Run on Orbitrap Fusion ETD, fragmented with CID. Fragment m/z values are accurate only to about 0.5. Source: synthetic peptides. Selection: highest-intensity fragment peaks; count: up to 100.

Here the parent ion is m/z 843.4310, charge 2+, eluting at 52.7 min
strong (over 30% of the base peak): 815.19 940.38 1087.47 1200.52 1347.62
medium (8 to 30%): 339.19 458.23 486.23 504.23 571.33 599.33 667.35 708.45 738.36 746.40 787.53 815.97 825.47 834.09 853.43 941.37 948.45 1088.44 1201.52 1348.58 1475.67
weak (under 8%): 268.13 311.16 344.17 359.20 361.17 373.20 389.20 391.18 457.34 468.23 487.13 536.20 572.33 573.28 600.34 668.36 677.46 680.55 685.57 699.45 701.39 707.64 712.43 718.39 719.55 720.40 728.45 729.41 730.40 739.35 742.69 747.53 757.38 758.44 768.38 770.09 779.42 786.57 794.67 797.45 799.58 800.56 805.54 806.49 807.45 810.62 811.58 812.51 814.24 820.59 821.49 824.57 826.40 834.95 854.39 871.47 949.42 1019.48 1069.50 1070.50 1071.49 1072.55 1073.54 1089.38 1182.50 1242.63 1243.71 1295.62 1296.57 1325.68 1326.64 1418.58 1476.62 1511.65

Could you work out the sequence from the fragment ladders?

The precursor ion at m/z 843.4310 carries charge 2+, so its neutral mass is 1684.847 Da.

y-ion series, C-terminus onward, starting at 19.018 (water plus a proton):
y ion 391.18: +372.16 = perhaps W + W
y ion 504.23: +113.05 = L/I
y ion 667.35: +163.12 = Y
y ion 738.36: +71.01 = A
y ion 853.43: +115.07 = D
y ion 940.38: +86.95 = S
y ion 1087.47: +147.09 = F
y ion 1200.52: +113.05 = L/I
y ion 1347.62: +147.10 = F
y ion 1418.58: +70.96 = A
y ion 1475.67: +57.09 = G
Gap from the last y ion to MH+: 210.18 = a gap, perhaps L/I + P

b ions, from the N-terminus, starting at a proton (1.007):
b ion 268.13: +267.12 = a gap, left open
b ion 339.19: +71.06 = A
b ion 486.23: +147.04 = F
b ion 599.33: +113.10 = L/I
b ion 746.40: +147.07 = F
b ion 948.45: +202.05 = a gap, perhaps A + M, or D + S, or T + T
b ion 1019.48: +71.03 = A
b ion 1295.62: +276.14 = a gap, perhaps E + F, or E + M(+15.99), or L/I + Y
b ion 1511.65: +216.03 = a gap, perhaps D + T, or E + S
Spacing between the final b ion and MH+ minus water: 156.19 = R

Together the steps give <210.18>GAFLFSDAYL<216.03>R, with each open stretch written as its mass. L stands for leucine or isoleucine, which have the same mass.

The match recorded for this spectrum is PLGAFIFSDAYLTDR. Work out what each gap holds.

The gap of 210.18 is PL, calculated 210.137.
The gap of 216.03 is TD, calculated 216.075.
Calculated mass 1684.846 Da; observed 1684.847 Da.

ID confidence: firm, 99%
Explained peaks: 391.18 [y3], 504.23 [y4], 667.35 [y5], 738.36 [y6], 853.43 [y7], 940.38 [y8], 1087.47 [y9], 1200.52 [y10], 1347.62 [y11], 1418.58 [y12], 1475.67 [y13], 268.13 [b3], 339.19 [b4], 486.23 [b5], 599.33 [b6], 746.40 [b7], 948.45 [b9], 1019.48 [b10], 1295.62 [b12], 1511.65 [b14], 373.20 [y3-H2O], 720.40 [y6-H2O], 1069.50 [y9-H2O], 468.23 [b5-H2O], 728.45 [b7-H2O], 311.16 [a4], 458.23 [a5], 571.33 [a6], 718.39 [a7], 600.34 [b6 isotope], 668.36 [y5 isotope], 739.35 [y6 isotope], 747.53 [b7 isotope], 854.39 [y7 isotope], 941.37 [y8 isotope], 949.42 [b9 isotope], 1088.44 [y9 isotope], 1201.52 [y10 isotope], 1296.57 [b12 isotope], 1348.58 [y11 isotope], 1476.62 [y13 isotope]